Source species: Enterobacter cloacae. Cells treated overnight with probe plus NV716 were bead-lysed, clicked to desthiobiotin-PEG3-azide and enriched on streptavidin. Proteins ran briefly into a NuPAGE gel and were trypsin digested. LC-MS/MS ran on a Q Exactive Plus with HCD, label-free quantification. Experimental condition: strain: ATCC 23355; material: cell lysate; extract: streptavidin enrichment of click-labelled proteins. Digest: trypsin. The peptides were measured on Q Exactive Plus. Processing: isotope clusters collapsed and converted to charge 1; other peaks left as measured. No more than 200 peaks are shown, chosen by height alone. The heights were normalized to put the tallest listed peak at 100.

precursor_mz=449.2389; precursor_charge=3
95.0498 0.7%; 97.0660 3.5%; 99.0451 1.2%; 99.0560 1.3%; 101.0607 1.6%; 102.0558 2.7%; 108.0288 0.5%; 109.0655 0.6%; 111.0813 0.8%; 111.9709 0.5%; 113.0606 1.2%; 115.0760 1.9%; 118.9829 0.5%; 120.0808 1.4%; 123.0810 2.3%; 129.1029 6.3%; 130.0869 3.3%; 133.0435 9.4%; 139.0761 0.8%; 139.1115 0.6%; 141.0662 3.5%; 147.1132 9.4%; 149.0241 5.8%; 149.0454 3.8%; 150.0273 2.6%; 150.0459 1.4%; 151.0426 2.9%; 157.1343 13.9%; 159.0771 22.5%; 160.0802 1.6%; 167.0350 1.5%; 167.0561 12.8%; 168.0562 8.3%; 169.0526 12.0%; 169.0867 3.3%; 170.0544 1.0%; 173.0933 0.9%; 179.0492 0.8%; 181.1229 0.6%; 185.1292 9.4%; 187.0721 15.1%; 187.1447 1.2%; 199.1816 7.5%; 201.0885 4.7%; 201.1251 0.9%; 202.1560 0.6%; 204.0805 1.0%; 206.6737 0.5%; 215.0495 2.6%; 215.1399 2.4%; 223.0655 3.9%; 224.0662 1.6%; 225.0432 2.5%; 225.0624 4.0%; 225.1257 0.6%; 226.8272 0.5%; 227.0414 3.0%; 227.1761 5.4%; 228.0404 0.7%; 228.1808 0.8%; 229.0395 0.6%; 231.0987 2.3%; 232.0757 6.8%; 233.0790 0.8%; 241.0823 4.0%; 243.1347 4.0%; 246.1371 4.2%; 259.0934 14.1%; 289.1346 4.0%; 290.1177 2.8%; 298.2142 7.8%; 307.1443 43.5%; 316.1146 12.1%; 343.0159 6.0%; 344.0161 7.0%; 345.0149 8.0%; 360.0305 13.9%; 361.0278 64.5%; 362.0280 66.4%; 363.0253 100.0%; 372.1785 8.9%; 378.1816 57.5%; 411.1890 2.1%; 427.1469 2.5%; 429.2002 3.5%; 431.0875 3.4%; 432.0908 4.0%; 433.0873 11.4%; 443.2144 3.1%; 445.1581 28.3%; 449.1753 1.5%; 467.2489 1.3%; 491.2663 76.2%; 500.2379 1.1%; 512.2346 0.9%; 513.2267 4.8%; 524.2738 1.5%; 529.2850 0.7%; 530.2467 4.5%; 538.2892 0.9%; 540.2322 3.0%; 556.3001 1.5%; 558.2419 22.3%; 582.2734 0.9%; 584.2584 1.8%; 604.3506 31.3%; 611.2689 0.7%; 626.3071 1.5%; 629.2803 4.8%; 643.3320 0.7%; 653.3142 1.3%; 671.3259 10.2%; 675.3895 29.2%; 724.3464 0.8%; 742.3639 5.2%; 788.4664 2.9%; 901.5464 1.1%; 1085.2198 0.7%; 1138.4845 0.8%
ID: DAEELLAILAC[Carbamidomethyl]K
Confidence: 99%
Close rivals: none in contention
PTMs: carbamidomethylation on C11
Formula: C58H100N14O20S
Theoretical neutral mass: 1344.6959 Da
Mass error: -0.8 ppm
Share of listed intensity explained: 55%
Bonds covered: 10 of 11
Precursor neutral mass: 1344.695 Da
Order taken from the database: D1-A2
Peak labels:
491.2663 → y4
378.1816 → y3
307.1443 → y2
604.3506 → y5
675.3895 → y6
445.1581 → b4
159.0771 → a2
558.2419 → b5
187.0721 → b2
259.0934 → internal EE
157.1343 → internal LA-CO
316.1146 → b3
671.3259 → b6
133.0435 → immonium C(cam)
185.1292 → internal LA
147.1132 → y1
372.1785 → internal EEL
298.2142 → internal LLA
199.1816 → internal LL-CO
232.0757 → internal AC[Carbamidomethyl]
129.1029 → y1-H2O
227.1761 → internal LL
742.3639 → b7
201.0885 → internal AE
530.2467 → a5
246.1371 → y4^2
243.1347 → internal EL
289.1346 → y2-H2O
241.0823 → internal EE-H2O
130.0869 → y1-NH3
443.2144 → internal AEEL
540.2322 → b5-H2O
788.4664 → y7
290.1177 → y2-NH3
102.0558 → immonium E
427.1469 → b4-H2O
215.1399 → internal EL-CO
231.0987 → internal EE-CO
160.0802 → a2 isotope
653.3142 → b6-H2O
204.0805 → internal AC[Carbamidomethyl]-CO
173.0933 → internal AE-CO
233.0790 → internal AC[Carbamidomethyl] isotope
724.3464 → b7-H2O
228.1808 → internal LL isotope
643.3320 → a6
225.1257 → internal EL-H2O